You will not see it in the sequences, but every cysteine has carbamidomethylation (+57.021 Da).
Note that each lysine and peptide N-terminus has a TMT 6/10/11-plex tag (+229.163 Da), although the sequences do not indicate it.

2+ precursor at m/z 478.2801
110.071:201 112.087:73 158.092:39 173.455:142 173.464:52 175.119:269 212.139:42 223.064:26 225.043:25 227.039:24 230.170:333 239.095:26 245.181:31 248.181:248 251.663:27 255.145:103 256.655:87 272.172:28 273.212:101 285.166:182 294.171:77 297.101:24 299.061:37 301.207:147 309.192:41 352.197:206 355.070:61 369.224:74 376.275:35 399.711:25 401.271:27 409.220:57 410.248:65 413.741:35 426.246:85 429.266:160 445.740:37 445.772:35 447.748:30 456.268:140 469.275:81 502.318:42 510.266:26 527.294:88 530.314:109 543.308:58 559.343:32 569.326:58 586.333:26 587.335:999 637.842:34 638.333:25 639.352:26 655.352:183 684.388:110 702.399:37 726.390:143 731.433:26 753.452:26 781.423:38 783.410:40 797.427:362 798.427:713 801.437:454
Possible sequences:
  AQTGPPR [almost certain]
Mods: only the fixed ones
Chemical formula: C38[13C]4H71N12[15N]O12
Calculated monoisotopic mass: 954.5450 Da
Mass error: +0.7 ppm
Backbone bonds with an ion: 6 of 6
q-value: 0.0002
Residues whose order the peaks leave open: none
Matched peaks: y1 175.119 | y2 272.172 | y3 369.224 | y4 426.246 | y5 527.294 | y6 655.352 | b1 301.207 | b2 429.266 | b3 530.314 | b4 587.335 | b5 684.388 | y1-NH3 158.092 | y2-NH3 255.145 | y3-NH3 352.197 | y4-NH3 409.220 | y5-NH3 510.266 | b4-H2O 569.326 | a1 273.212 | a2 401.271 | a3 502.318 | a4 559.343 | parent-H2O++ 469.275 | imm. R-NH3 112.087 | cleaved tag 230.170

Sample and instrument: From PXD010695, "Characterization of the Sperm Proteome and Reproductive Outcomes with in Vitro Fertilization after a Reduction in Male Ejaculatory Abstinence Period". Sample species: Homo sapiens. Sample details: material: sperm from semen; clinical group: normal. The digest was prepared with trypsin. MS2 spectra: HCD, acquired on Orbitrap Fusion.